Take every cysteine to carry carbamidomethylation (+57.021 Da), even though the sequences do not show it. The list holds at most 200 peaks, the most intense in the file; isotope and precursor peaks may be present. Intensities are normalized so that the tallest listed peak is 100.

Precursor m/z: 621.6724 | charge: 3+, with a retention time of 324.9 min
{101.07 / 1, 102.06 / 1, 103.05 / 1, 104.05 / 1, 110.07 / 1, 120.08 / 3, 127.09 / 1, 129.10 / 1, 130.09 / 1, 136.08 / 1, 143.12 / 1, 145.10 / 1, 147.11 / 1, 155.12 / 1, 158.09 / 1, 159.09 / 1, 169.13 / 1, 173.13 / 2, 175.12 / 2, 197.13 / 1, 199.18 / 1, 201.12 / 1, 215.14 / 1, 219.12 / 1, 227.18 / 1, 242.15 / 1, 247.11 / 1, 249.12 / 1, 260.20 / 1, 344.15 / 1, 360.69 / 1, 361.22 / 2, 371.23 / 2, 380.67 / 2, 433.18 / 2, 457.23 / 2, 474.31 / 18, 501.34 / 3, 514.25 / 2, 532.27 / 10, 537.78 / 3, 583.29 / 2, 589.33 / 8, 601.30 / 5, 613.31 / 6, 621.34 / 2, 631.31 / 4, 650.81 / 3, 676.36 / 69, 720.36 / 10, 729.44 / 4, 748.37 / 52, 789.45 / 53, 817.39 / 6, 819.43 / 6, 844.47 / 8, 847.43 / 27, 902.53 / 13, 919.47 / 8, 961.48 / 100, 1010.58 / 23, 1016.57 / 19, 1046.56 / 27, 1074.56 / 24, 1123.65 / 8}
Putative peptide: DRLESFVNLLSDLSVR - high
Monoisotopic mass: 1861.9898 Da | Precursor error: +3.0 ppm | Bonds covered: 10 of 15 | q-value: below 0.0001 | Observed mass: 1861.995 Da | Order not shown by the fragments: D1-S5, S14-V15
Labelled peaks: 102.06 (immonium E), 120.08 (immonium F), 158.09 (y1-NH3), 173.13 (internal-LS-CO), 175.12 (y1), 199.18 (internal-LL-CO), 201.12 (internal-LS), 227.18 (internal-LL), 249.12 (b4-NH3²⁺), 361.22 (y3), 474.31 (y4), 537.78 (b9²⁺), 583.29 (b5-H2O), 589.33 (y5), 601.30 (b5), 676.36 (y6), 748.37 (b6), 789.45 (y7), 847.43 (b7), 902.53 (y8), 961.48 (b8), 1016.57 (y9), 1074.56 (b9)

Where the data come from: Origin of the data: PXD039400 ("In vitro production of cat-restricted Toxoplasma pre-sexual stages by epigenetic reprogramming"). Organisms in this study: Homo sapiens and Toxoplasma gondii RH. Sample conditions: strain: RH AP2XII-1 mAID / AP2XI-2 mAID; material: infected human foreskin fibroblast cells; genotype: AP2XII-1 and AP2XI-2 conditional double knockdown (auxin-inducible degron); treatment: indole-3-acetic acid (AP2 depletion); time: 48 h; medium: DMEM with 10% fetal bovine serum. The enzyme used for digestion was trypsin. Acquisition instrument: Q Exactive HF.